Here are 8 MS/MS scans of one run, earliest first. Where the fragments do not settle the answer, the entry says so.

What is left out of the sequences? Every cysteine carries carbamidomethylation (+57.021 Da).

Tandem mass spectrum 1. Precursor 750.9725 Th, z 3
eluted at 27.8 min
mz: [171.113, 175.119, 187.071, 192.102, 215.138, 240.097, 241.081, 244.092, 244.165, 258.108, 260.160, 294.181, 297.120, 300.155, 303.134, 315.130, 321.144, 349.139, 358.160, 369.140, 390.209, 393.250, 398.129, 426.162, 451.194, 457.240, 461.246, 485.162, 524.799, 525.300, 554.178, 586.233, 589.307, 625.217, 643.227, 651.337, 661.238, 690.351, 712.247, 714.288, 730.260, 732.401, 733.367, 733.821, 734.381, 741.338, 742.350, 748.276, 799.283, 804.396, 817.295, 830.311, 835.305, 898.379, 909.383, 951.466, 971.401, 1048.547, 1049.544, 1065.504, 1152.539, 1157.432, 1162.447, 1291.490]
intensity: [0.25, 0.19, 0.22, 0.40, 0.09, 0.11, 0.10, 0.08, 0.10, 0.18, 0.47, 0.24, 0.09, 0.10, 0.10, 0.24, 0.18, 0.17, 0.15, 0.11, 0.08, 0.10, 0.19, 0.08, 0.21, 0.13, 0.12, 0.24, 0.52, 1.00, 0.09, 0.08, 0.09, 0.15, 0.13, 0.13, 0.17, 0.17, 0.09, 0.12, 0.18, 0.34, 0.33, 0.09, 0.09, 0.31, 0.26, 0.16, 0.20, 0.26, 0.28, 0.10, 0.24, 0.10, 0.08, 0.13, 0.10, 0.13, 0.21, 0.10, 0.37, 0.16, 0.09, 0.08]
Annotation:
187.071 → b2
244.092 → b3
260.160 → y3
297.120 → int. EQG-18
300.155 → int. GEI
315.130 → int. EQG
398.129 → b5-18
485.162 → b6-18
586.233 → int. PTEEE
643.227 → b8-18
661.238 → b8
714.288 → int. PTEEEQ
730.260 → b9-18
748.276 → b9
817.295 → b10-18
835.305 → b10
1162.447 → b13
1291.490 → b14
First choice: EGGGDSSASSPTEEEQEQGEIGA (confidence 90%)

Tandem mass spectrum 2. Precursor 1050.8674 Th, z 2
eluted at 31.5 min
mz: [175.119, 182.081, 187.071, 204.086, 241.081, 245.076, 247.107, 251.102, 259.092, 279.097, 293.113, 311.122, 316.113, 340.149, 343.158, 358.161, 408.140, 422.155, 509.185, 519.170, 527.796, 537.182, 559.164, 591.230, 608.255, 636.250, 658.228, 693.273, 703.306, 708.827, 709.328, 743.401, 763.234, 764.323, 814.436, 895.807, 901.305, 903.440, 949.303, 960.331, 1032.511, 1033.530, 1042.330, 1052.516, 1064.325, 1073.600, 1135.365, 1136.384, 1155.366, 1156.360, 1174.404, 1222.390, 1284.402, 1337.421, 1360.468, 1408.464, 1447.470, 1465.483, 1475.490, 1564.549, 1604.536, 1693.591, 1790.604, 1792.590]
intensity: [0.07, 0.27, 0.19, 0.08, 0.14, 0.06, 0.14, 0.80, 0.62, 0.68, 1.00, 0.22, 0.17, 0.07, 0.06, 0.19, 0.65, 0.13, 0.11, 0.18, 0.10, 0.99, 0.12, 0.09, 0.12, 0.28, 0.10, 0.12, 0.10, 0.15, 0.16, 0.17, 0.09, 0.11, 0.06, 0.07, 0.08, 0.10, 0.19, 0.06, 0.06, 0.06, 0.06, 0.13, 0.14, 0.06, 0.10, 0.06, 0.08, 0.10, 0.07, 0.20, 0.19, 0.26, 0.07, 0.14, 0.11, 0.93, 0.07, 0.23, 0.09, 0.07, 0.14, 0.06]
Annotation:
182.081 → y1
187.071 → int. AD
241.081 → int. EE-18
251.102 → a2
259.092 → int. EE
279.097 → b2
293.113 → y2-18
311.122 → y2
316.113 → int. EGE
340.149 → int. EEV-18
343.158 → int. VGAD
358.161 → int. EEV
408.140 → b3
422.155 → y3-18
509.185 → a4
519.170 → b4-18
537.182 → b4
608.255 → a5
636.250 → b5
693.273 → b6
763.234 → y6
949.303 → y8
1064.325 → y9
1135.365 → y10
1222.390 → y11
1337.421 → y12
1408.464 → y13
1447.470 → y14-18
1465.483 → y14
1475.490 → b14
1564.549 → y15
1604.536 → b15
1693.591 → y16
1790.604 → b17
First choice: DYEEVGADSADGEDEGEEY with a sodium ion in place of a proton (+21.982 Da) (unlocalised) (confidence 90%)

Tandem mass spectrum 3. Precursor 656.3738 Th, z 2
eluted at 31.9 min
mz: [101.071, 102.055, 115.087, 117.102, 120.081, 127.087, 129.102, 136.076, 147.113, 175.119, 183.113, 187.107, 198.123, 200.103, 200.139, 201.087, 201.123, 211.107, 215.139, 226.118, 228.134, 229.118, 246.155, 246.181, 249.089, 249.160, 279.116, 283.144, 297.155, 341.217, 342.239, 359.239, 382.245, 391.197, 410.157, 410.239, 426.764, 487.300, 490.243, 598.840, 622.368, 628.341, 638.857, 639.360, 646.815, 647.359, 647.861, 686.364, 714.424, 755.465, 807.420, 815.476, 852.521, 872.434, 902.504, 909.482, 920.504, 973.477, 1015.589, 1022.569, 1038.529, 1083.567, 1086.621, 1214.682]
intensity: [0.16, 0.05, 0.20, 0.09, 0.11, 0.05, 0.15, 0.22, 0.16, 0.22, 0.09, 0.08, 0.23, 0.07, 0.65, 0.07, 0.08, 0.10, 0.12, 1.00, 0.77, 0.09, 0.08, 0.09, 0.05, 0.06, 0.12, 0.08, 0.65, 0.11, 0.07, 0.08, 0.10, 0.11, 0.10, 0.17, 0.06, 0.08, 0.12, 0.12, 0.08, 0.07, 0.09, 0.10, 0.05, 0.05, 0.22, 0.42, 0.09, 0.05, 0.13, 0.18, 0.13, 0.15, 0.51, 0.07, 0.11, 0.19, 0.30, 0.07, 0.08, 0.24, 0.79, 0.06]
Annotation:
101.071 → imm Q
175.119 → y1
183.113 → int. LS-18
198.123 → a2
200.103 → int. QA
200.139 → int. NL-28
201.123 → int. LS
226.118 → b2
228.134 → int. NL
246.155 → y2
297.155 → b3
359.239 → y3
382.245 → a4
410.239 → b4
487.300 → y4
598.840 → y11-18^2
647.861 → precursor-17^2
714.424 → y6
815.476 → y7
902.504 → y8
1015.589 → y9
1086.621 → y10
1214.682 → y11
First choice: PQALSTNLQLAR (confidence 99%)

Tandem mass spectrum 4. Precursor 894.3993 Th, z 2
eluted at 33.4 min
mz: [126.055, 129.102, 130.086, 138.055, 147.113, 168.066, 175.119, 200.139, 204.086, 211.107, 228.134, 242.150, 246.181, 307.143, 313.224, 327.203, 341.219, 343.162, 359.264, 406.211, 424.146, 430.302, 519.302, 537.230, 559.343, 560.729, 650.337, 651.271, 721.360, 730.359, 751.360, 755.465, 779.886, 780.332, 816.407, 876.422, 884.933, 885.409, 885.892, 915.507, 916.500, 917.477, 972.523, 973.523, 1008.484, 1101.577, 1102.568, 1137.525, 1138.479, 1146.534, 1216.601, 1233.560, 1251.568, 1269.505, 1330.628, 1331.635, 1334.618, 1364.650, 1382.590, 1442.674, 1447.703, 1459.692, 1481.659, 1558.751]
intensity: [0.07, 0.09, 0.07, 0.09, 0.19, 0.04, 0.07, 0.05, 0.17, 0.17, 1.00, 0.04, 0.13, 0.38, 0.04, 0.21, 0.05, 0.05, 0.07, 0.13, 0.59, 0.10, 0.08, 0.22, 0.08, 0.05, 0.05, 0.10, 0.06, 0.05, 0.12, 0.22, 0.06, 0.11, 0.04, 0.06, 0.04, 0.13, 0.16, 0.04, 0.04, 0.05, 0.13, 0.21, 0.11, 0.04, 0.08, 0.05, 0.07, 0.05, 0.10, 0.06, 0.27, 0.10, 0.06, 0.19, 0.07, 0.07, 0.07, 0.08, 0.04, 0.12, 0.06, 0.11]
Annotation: nothing assigned
First choice: unassigned

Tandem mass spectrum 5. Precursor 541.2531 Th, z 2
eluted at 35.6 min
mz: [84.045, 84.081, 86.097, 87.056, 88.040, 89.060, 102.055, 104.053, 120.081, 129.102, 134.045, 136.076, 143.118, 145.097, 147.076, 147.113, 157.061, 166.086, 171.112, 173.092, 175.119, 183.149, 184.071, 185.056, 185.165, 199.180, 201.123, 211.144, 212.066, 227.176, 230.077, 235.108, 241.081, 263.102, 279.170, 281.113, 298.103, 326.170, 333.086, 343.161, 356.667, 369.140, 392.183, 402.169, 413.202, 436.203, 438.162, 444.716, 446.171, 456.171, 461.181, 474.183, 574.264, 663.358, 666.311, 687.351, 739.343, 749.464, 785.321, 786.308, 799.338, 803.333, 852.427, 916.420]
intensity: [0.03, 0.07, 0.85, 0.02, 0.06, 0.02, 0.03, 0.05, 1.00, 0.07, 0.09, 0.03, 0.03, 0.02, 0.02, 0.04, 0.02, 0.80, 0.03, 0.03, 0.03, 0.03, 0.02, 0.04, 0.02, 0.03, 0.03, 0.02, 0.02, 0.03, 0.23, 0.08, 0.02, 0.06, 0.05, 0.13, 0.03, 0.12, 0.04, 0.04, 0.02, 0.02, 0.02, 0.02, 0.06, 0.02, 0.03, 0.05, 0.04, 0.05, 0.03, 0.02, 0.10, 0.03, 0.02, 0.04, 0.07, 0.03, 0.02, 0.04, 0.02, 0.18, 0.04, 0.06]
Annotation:
84.081 → imm K-17
86.097 → imm L/I
87.056 → a1
88.040 → imm D
120.081 → imm F
143.118 → int. GL-28
166.086 → y1
171.112 → int. GL
212.066 → b2-18
230.077 → b2
279.170 → y2
333.086 → int. DCG
343.161 → b3
402.169 → b7^2
446.171 → int. DCGL
461.181 → int. KDCG
739.343 → y6
785.321 → b7-18
786.308 → b7-17
803.333 → b7
852.427 → y7
916.420 → b8
First choice: NN(deam)LKDCGLF (confidence 55%); alternatively N(deam)NLKDCGLF (confidence 40%)
The peaks do not settle the modification site.

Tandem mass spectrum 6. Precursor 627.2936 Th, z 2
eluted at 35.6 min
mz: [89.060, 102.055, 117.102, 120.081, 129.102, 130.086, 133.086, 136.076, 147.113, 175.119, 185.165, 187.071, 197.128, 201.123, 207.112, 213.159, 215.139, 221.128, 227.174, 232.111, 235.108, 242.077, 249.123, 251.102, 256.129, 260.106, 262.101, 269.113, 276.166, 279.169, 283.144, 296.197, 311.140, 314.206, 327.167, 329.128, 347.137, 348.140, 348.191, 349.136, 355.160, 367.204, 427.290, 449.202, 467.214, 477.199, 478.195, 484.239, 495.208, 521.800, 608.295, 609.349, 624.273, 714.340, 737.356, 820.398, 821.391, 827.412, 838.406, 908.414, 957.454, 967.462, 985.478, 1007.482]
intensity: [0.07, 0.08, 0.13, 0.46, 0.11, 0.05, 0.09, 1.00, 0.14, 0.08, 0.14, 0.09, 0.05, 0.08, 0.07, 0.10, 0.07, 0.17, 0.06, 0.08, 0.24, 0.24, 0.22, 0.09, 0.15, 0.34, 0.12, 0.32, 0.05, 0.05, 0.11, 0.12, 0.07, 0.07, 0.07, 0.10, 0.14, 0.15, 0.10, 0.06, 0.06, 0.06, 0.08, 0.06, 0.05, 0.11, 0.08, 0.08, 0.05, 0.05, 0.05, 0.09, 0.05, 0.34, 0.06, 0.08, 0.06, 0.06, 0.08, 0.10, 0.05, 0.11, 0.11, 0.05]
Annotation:
120.081 → imm F
136.076 → imm Y
251.102 → y2-18
269.113 → y2
296.197 → int. VLT-18
314.206 → int. VLT
484.239 → b9-18^2
624.273 → b6
737.356 → b7
820.398 → b8-18
838.406 → b8
967.462 → b9-18
985.478 → b9
First choice: GN(deam)HQSVLTFYS (confidence 55%)

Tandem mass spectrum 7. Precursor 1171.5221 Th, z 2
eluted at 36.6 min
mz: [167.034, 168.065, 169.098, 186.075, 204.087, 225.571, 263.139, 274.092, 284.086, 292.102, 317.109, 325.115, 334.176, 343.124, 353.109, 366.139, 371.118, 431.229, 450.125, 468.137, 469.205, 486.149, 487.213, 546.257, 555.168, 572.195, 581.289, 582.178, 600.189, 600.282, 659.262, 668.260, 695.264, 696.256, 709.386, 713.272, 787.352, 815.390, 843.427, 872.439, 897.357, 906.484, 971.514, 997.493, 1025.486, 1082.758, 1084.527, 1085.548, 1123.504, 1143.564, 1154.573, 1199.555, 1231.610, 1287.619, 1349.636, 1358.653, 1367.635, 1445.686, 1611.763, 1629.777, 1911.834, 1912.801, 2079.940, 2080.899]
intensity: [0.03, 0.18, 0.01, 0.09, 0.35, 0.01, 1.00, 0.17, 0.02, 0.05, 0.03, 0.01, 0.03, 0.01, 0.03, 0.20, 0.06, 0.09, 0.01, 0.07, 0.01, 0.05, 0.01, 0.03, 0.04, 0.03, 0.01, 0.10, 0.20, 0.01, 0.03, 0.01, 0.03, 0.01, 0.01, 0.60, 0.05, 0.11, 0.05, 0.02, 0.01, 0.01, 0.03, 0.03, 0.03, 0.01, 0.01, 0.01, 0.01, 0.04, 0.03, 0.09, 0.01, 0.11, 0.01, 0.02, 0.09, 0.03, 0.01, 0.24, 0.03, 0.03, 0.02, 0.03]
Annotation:
169.098 → int. PA
263.139 → y2
284.086 → b3
317.109 → int. SDN
334.176 → y3
343.124 → a4
353.109 → b4-18
371.118 → b4
431.229 → y4
468.137 → b5-18
486.149 → b5
487.213 → int. PSSAGS
546.257 → y5
572.195 → a6
581.289 → int. PLSDPA
582.178 → b6-18
600.189 → b6
695.264 → b7-18
696.256 → b7-17
713.272 → b7
815.390 → y17^2
843.427 → y8
897.357 → b9
971.514 → y9
1143.564 → y11
1287.619 → y13
1358.653 → y14
1445.686 → y15
1611.763 → y17-18
1629.777 → y17
1911.834 → b20
First choice: EN(-nh3)GSDNLPSSAGSGDKPLSDPAPF (confidence 70%)

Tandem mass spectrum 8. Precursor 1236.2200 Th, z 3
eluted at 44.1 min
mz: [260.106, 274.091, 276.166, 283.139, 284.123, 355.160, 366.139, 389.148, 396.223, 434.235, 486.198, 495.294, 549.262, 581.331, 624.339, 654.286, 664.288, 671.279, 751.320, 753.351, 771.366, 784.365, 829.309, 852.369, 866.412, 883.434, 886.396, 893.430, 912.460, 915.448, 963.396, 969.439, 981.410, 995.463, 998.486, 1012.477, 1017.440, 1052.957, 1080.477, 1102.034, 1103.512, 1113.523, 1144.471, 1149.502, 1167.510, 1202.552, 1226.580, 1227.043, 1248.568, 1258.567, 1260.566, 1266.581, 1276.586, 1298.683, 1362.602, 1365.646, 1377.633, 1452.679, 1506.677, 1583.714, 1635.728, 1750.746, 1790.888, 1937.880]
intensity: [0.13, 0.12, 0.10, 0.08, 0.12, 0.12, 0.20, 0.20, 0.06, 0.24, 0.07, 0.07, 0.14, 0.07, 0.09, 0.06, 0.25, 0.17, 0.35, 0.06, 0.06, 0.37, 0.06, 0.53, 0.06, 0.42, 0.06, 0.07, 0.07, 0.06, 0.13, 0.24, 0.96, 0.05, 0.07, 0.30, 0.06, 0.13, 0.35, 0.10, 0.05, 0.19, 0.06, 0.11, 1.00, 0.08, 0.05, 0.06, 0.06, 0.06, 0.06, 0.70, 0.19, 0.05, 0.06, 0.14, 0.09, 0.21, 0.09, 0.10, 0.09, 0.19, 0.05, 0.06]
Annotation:
260.106 → b2
276.166 → y2
283.139 → int. PGQ
284.123 → int. EPG
355.160 → int. QEP
389.148 → b3
396.223 → int. PGQI
434.235 → y4
486.198 → b4
495.294 → int. PGQIV
549.262 → y5
624.339 → int. PGQIVE
664.288 → y6
671.279 → b6
751.320 → y7
784.365 → b7
852.369 → y8
866.412 → b8-17
883.434 → b8
963.396 → y9-18
981.410 → y9
1012.477 → b9
1080.477 → y10
1113.523 → b10
1149.502 → y11-18
1167.510 → y11
1248.568 → y12-18
1258.567 → b11-18
1266.581 → y12
1276.586 → b11
1365.646 → y13
1377.633 → b12
1452.679 → y14
1506.677 → b13
1635.728 → b14
1750.746 → b15
First choice: MQEPGQIVETYTEEDPEGAM(ox)SVVSVETSDDGTTR as its M+3 isotope (confidence 90%)

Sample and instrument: Sample organism: Homo sapiens. Recorded for this sample: strain: HEK293T; material: TRIM72-bound microvesicle fraction (size exclusion chromatography); genotype: overexpression of 2xStrep-tagged human TRIM72; time: 48 h after transfection; extract: streptactin affinity purification and size exclusion fraction, FASP digest. The sample was digested using trypsin. Note that the data were acquired on Q Exactive with HCD fragmentation.